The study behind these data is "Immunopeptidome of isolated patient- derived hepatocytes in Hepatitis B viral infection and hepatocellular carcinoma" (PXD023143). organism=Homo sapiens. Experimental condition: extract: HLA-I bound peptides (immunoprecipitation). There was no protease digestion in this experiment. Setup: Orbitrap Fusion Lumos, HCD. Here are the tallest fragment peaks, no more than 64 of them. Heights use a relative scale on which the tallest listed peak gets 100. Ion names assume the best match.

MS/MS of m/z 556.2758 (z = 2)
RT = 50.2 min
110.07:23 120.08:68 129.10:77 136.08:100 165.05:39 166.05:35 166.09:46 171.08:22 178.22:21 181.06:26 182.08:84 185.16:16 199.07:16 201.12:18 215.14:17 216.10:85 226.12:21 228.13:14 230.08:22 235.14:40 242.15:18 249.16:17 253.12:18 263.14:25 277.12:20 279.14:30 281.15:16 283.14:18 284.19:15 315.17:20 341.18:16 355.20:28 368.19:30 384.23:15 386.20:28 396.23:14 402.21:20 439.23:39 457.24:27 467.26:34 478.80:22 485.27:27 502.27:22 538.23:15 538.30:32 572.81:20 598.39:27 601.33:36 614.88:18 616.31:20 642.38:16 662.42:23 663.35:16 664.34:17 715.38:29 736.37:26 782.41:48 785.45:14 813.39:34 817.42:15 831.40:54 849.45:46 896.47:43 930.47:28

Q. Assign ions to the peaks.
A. {"y(1)+ +Y": 182.08, "y(2)+ +V": 281.15, "y(6)+": 782.41, "b(2)+ +SQ": 216.10, "b(7)+": 831.40, "b(8)+ +V": 930.47, "y(2)-H2O+": 263.14, "y(4)-H2O+": 538.30, "b(2)-NH3+": 199.07, "b(5)-H2O+": 538.23, "b(7)-H2O+": 813.39, "int PEK": 355.20, "int PEKF": 502.27, "int PEKFV": 601.33, "immonium F": 120.08, "immonium Y": 136.08}

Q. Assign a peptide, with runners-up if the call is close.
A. {"SQNPEKFVY": "98%"}